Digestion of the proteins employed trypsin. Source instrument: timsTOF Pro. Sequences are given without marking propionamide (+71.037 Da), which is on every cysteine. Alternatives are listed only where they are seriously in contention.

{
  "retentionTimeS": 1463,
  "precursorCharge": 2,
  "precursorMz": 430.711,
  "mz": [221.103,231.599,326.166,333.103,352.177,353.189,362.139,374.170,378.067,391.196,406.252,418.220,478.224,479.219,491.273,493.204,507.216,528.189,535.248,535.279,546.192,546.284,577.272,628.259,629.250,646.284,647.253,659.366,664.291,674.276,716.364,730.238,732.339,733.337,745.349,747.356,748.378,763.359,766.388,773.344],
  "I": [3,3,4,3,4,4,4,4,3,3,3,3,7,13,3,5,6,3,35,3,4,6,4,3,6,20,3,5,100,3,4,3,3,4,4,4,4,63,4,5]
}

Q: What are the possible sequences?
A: PVEGSTDR
Assignment confidence: high

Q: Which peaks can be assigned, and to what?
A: 326.17 b3; 374.17 y3-NH3; 391.20 y3; 478.22 y4; 535.25 y5; 646.28 y6-H2O; 647.25 y6-NH3; 664.29 y6; 745.35 y7-H2O; 763.36 y7

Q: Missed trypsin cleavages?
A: Zero missed sites.

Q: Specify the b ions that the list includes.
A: b3.